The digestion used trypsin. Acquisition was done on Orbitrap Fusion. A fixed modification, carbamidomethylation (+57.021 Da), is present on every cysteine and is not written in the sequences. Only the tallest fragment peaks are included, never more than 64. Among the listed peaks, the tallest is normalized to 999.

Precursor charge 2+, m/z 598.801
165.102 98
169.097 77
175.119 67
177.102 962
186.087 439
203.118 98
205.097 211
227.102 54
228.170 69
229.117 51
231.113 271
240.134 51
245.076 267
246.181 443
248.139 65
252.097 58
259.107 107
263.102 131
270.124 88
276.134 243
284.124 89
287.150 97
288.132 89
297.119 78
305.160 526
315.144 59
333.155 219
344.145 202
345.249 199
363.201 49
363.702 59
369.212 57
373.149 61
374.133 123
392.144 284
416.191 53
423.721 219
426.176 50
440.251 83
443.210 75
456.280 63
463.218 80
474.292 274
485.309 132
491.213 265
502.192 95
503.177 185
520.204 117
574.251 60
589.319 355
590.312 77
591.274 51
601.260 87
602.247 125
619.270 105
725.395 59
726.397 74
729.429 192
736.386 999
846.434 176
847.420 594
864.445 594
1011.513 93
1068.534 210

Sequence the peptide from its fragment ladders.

For precursor m/z 598.801 and charge 2+: neutral mass 1195.587 Da.

y series, read from the C-terminus, beginning at water plus a proton (19.018):
y2 246.181: +227.163 = a gap (could be K + V, in either order)
y3 345.249: +99.068 = V
y4 474.292: +129.043 = E
y5 589.319: +115.027 = D
y6 736.386: +147.067 = F
y7 864.445: +128.059 = Q
y8 1011.513: +147.068 = F
y9 1068.534: +57.021 = G
From the final y ion to the full peptide (MH+): 128.06 = a gap (could be Q, or A + G, in either order)

Reading the b ions from the N-terminus, with a proton (1.007) as the start:
b? 186.087: +185.080 = a gap (could be A + N, or G + Q, in either order)
b? 333.155: +147.068 = F

That gives [128.06]GFQFDEV[227.163]; these steps do not settle the rest.

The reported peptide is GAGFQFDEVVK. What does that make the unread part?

GA weighs 128.059, for the gap of 128.06.
VK weighs 227.163, for the gap of 227.163.
Total: 1195.587 Da calculated, 1195.587 Da from the precursor.

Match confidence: confident, 99%
Peak identities: [(177.102, "int GF-CO"), (186.087, "b3"), (205.097, "int GF"), (228.170, "y2-H2O"), (229.117, "int EV"), (245.076, "int DE"), (246.181, "y2"), (248.139, "int FQ-CO"), (263.102, "int FD"), (276.134, "int FQ"), (305.160, "a4"), (315.144, "b4-H2O"), (333.155, "b4"), (344.145, "int DEV"), (345.249, "y3"), (374.133, "int FDE-H2O"), (392.144, "int FDE"), (423.721, "y7-H2O²⁺"), (443.210, "int DEVV"), (456.280, "y4-H2O"), (474.292, "y4"), (491.213, "int FDEV"), (520.204, "int QFDE"), (589.319, "y5"), (736.386, "y6"), (846.434, "y7-H2O"), (847.420, "y7-NH3"), (864.445, "y7"), (1011.513, "y8"), (1068.534, "y9")]